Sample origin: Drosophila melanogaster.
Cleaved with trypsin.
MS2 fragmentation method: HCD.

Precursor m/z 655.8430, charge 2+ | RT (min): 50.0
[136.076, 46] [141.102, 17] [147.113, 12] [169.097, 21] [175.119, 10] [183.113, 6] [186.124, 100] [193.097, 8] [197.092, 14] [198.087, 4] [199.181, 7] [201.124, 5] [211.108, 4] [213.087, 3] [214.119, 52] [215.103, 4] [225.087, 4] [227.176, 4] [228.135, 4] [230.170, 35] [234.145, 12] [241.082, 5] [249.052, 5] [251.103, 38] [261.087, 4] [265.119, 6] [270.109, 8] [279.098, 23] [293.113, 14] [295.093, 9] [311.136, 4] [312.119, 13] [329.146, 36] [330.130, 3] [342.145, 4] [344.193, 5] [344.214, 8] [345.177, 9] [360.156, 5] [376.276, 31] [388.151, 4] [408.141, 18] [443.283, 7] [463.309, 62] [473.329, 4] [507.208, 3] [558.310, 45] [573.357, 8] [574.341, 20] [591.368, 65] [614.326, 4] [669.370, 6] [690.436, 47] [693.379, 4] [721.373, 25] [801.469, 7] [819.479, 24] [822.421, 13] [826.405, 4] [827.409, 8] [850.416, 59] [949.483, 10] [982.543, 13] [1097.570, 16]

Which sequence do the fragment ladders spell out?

A precursor at m/z 655.8430 with charge 2+ means a neutral mass of 1309.671 Da.

y ladder, starting at 19.018 for water plus a proton, read from the C-terminus:
y1 376.276: +357.258 = K(+229.16)
y2 463.309: +87.033 = S
y3 591.368: +128.059 = Q
y4 690.436: +99.068 = V
y5 819.479: +129.043 = E
y6 982.543: +163.064 = Y
y7 1097.570: +115.027 = D
How far from the last y ion to MH+? 213.11 = a mass that would fit G + R, or N + V

b ions: N-terminus first, starting mass one proton (1.007):
b2 214.119: +213.112 = a mass that would fit G + R, or N + V
b3 329.146: +115.027 = D

Sequence with mass gaps: <213.112>DYEVQSK(+229.16).

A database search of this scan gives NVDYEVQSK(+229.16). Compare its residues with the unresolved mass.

- NV: calculated 213.111, observed 213.112
Whole peptide: calculated 1309.672 Da, measured 1309.671.

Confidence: very strong, 99%
Labelled peaks:
136.076  imm(Y)
186.124  a2
197.092  b2-NH3
214.119  b2
215.103  VD internal
228.135  VQ internal
230.170  cleaved tag
251.103  DY-CO internal
265.119  YE-CO internal
279.098  DY internal
293.113  YE internal
311.136  b3-H2O
312.119  b3-NH3
329.146  b3
376.276  y1
408.141  DYE internal
463.309  y2
507.208  VDYE internal
573.357  y3-H2O
574.341  y3-NH3
591.368  y3
690.436  y4
801.469  y5-H2O
819.479  y5
982.543  y6
1097.570  y7